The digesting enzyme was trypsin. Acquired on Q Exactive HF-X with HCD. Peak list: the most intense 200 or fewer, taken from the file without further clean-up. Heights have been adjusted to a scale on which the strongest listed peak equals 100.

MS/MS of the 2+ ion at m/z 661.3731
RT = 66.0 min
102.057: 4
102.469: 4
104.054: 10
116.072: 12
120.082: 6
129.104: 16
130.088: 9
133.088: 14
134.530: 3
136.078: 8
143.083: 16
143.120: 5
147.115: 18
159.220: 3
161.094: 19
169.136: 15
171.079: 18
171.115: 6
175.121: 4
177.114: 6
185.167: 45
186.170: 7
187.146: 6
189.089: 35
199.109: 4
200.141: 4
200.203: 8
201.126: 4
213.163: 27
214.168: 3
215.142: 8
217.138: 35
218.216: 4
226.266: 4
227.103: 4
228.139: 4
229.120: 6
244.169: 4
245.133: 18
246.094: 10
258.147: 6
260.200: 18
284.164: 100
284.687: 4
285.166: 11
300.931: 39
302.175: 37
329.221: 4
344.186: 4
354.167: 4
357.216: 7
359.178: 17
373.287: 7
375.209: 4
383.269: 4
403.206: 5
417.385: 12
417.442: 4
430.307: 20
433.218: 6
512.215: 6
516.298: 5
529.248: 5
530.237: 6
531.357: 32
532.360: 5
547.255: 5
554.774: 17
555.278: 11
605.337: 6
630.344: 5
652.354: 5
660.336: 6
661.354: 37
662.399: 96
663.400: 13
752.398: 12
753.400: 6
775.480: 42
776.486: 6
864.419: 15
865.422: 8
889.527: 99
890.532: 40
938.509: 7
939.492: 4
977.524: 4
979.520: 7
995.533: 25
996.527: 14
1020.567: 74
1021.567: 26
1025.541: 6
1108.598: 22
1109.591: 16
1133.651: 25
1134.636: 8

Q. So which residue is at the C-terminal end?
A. The residue is lysine (K).

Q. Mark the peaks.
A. 147.115 (y(1)), 260.200 (y(2)), 373.287 (y(3)), 430.307 (y(4)), 531.357 (y(5)), 775.480 (y(7)), 889.527 (y(8)), 1020.567 (y(9)), 1133.651 (y(10)), 189.089 (b(2)), 302.175 (b(3)), 433.218 (b(4)), 547.255 (b(5)), 129.104 (y(1)-18), 130.088 (y(1)-17), 171.079 (b(2)-18), 284.164 (b(3)-18), 529.248 (b(5)-18), 530.237 (b(5)-17), 161.094 (a(2)), 143.120 (internal-GL-28), 171.115 (internal-GL), 187.146 (internal-TL-28), 200.141 (internal-NI-28), 215.142 (internal-TL), 217.138 (internal-LM-28), 228.139 (internal-NI), 245.133 (internal-LM), 246.094 (internal-MN), 359.178 (internal-LMN), 403.206 (internal-IMTG), 104.054 (imm. M), 285.166 (b(3)-18 isotope), 532.360 (y(5) isotope), 776.486 (y(7) isotope), 890.532 (y(8) isotope), 1021.567 (y(9) isotope)

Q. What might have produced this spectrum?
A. STLMNIMTGLLK, probability 99%

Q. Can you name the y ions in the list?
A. y1, y2, y3, y4, y5, y7, y8, y9 and y10.

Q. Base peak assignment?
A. What appears at m/z 284.164 is b(3)-18, namely the first 3 residues (STL), charge 1+ after loss of water.

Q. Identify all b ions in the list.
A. b2, b3, b4 and b5.